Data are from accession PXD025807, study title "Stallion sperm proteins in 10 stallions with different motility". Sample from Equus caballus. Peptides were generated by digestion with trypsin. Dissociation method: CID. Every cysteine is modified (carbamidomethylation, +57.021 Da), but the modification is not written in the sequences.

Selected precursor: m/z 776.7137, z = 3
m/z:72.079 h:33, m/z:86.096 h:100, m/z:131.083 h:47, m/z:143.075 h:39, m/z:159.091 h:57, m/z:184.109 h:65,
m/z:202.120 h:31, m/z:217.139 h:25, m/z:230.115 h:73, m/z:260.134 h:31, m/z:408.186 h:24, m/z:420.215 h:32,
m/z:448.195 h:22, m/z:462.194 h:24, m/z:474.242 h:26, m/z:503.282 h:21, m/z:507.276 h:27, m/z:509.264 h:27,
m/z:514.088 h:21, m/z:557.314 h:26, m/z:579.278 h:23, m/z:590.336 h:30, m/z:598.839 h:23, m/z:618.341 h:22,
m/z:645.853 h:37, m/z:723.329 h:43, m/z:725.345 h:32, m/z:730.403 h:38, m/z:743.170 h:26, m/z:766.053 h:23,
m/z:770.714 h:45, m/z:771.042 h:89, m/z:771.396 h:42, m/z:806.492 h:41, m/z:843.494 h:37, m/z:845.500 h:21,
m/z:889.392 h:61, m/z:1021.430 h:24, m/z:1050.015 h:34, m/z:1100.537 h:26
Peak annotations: {"72.079": "imm V", "86.096": "imm L/I", "159.091": "imm W", "202.120": "a2", "230.115": "b2", "448.195": "internal-FNW", "503.282": "y4", "645.853": "y10^2", "730.403": "y6", "770.714": "prec-H2O^3", "771.042": "prec-NH3^3", "843.494": "y7", "1021.430": "b9-NH3", "1050.015": "y17^2", "1100.537": "y18^2"}
Interpretation: QTPSDHICVFNWLLNDLQK (90%)
Calculated monoisotopic mass: 2327.1369 Da
Error: -7.5 ppm
Explained intensity: 45%
Bonds covered: 6 of 18
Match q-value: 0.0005
Species: Equus caballus
Measured neutral mass: 2327.119 Da
Order not fixed by the main ion series: P3-V9, F10-W12, L14-N15, D16-K19